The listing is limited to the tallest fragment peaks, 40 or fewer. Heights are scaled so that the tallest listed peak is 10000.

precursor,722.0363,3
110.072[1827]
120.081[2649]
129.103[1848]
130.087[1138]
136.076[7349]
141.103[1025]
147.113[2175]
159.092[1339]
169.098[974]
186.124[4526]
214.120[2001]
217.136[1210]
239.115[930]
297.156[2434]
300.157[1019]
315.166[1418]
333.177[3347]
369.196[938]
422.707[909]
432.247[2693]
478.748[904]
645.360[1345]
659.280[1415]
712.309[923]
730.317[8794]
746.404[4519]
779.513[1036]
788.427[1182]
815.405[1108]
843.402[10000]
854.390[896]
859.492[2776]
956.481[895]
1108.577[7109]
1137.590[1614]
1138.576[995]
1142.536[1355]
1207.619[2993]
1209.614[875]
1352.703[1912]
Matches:
  HTAAYDALIADYLTNVVGEK | almost certain
Modified residues: none
Chemical formula: C97H150N24O32
Monoisotopic mass: 2163.0848 Da
Error: +1.0 ppm
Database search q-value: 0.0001
Precursor neutral mass: 2163.087 Da
Peak identities: 147.113 is y_1, 333.177 is y_3, 432.247 is y_4, 645.360 is y_6, 746.404 is y_7, 859.492 is y_8, 1137.590 is y_10, 239.115 is b_2, 659.280 is b_6, 730.317 is b_7, 843.402 is b_8, 956.481 is b_9, 478.748 is b_9++, 129.103 is y_1-H2O, 130.087 is y_1-NH3, 315.166 is y_3-H2O, 712.309 is b_7-H2O, 815.405 is a_8, 186.124 is NV-CO internal, 214.120 is NV internal, 300.157 is DAL internal, 110.072 is imm(H), 136.076 is imm(Y)

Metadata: Derived from Bacillus subtilis subsp. subtilis str. 168. The sample: strain: 168. Enzymatic digestion was performed using trypsin. Tandem mass spectra were obtained on Q Exactive.